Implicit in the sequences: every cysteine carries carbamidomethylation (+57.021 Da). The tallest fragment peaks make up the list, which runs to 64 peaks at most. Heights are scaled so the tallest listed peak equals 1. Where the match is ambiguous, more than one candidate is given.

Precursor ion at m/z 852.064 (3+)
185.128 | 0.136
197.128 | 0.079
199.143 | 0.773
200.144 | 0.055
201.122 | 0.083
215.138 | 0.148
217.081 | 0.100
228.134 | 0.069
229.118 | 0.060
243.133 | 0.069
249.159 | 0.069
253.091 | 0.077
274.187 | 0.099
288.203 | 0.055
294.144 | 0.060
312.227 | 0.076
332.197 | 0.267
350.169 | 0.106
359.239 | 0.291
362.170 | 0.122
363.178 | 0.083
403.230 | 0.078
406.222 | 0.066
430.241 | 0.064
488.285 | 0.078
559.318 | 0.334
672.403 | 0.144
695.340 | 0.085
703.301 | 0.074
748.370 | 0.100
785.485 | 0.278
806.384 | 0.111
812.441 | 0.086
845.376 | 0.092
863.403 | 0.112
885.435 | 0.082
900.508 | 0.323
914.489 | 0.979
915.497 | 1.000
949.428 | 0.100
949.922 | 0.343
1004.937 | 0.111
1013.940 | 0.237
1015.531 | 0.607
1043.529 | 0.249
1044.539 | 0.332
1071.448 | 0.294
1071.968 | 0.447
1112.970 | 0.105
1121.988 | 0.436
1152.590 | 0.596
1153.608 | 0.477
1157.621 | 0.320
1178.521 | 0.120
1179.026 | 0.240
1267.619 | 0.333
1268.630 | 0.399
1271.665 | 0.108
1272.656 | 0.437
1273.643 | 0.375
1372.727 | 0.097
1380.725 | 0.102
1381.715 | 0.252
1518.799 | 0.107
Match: VVITDEGDDDDLDHDDLLAEAIR
Confidence: near certain
PTMs: none; Formula: C106H168N28O45; Intensity explained: 44%; Bonds covered: 18 of 22; Species: Mytilus edulis; Precursor neutral mass: 2553.170 Da; Order not fixed by the main ion series: G7-D8, I22-R23
Labelled peaks:
199.14: b2
288.20: y2
312.23: b3
359.24: y3
488.29: y4
559.32: y5
672.40: y6
748.37: y13++
785.49: y7
863.40: y15++
900.51: y8
949.43: y17++
1004.94: y18-H2O++
1013.94: y18++
1015.53: y9
1071.45: y19++
1112.97: y20-H2O++
1121.99: y20++
1152.59: y10
1178.52: y21++
1179.03: y21++ isotope
1267.62: y11
1268.63: y11 isotope
1380.73: y12
Likely co-fragmented peptide: AIFVDLEPTVVDEVR [z=2] - b2 185.13, y2 274.19, b3 332.20, y3 403.23, y8 914.49, y9 1043.53

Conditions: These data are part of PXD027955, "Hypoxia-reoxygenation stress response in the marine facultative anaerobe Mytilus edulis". Species sampled: Mytilus edulis. Conditions of this sample: material: digestive gland mitochondria; extract: phosphoprotein enrichment; treatment: normoxic control. Digested with trypsin. Acquired on Q Exactive.